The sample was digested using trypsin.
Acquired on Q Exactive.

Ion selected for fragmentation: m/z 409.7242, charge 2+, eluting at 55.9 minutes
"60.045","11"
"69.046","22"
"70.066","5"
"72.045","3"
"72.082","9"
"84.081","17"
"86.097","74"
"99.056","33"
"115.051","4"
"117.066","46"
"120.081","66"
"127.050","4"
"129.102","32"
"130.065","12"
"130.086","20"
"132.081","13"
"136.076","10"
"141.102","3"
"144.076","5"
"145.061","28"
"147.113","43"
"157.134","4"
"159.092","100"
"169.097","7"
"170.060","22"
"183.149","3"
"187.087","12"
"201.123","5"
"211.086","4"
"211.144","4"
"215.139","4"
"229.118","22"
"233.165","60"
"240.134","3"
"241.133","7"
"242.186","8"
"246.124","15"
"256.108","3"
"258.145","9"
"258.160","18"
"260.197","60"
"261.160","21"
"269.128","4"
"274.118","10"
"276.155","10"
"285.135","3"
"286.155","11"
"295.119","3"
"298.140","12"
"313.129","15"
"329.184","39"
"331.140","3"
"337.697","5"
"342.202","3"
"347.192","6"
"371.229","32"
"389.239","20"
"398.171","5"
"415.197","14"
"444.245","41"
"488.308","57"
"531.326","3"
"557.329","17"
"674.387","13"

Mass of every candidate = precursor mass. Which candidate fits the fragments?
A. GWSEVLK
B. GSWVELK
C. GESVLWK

Answer: B
Per candidate, the matched b and y ions number 4 for A, 8 for B and 1 for C.

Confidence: 99%
Fragment ions:
- 159.092: immonium W
- 86.097: immonium L/I
- 260.197: y2
- 488.308: y4
- 117.066: a2
- 147.113: y1
- 329.184: y5-NH3++
- 129.102: y1-H2O
- 371.229: y3-H2O
- 145.061: b2
- 229.118: internal VE
- 130.086: y1-NH3
- 389.239: y3
- 258.160: internal WV-CO
- 84.081: immonium K-NH3
- 313.129: b3-H2O
- 246.124: internal SW-CO
- 415.197: internal WVE
- 674.387: y5
- 60.045: immonium S
- 286.155: internal WV
- 274.118: internal SW
- 72.082: immonium V
- 242.186: y2-H2O
- 201.123: internal VE-CO
- 337.697: y5++
- 127.050: b2-H2O
- 342.202: internal VEL
- 256.108: internal SW-H2O
- 331.140: b3